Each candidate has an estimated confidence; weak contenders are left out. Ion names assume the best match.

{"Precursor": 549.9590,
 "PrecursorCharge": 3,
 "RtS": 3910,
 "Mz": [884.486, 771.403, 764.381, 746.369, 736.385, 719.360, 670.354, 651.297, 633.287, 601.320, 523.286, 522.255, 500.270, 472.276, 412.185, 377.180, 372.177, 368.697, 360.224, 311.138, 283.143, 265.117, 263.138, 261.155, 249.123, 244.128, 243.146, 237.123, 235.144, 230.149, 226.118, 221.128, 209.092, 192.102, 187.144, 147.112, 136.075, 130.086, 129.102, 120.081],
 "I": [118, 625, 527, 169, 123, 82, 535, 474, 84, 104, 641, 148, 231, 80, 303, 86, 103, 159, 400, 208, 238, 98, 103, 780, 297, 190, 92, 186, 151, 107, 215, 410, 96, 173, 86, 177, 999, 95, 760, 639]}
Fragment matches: 147.11: y1+ +K; 261.16: y2+ +N; 360.22: y3+ +V; 523.29: y4+ +Y; 670.35: y5+ +F; 771.40: y6+ +T; 884.49: y7+ +L; 265.12: b2+ +YT; 522.26: b4+ +KE; 651.30: b5+ +E; 764.38: b6+ +I; 129.10: y1-H2O+; 130.09: y1-NH3+; 243.15: y2-H2O+; 244.13: y2-NH3+; 633.29: b5-H2O+; 746.37: b6-H2O+; 237.12: a2+; 736.39: a6+; 221.13: internal TF-CO; 230.15: internal TK; 235.14: internal YV-CO; 249.12: internal TF; 263.14: internal YV; 283.14: internal FY-CO; 311.14: internal FY; 372.18: internal EEI; 377.18: internal YVN; 412.19: internal TFY; 500.27: internal KEEI; 120.08: immonium F; 136.08: immonium Y
What it could be:
1. YTKEEILTFYVNK	0.99
Elemental formula: C78H118N16O23 | Calculated monoisotopic mass: 1646.8556 Da | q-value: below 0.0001 | From protein: Penicillin-binding protein PBP1A (pbp1a, A0AAX1K0V0) | Residues: 191-203 | Species: Streptococcus mutans | Order not shown by the fragments: Y1-T2, K3-E4

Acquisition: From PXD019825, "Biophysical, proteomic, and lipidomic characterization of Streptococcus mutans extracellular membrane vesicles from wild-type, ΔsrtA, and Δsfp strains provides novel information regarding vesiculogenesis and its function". Sample: Streptococcus mutans serotype C. Experimental condition: material: cytoplasmic membrane; medium: Terleckyj defined medium; genotype: wild type. Protease used: trypsin. Recorded on Q Exactive HF.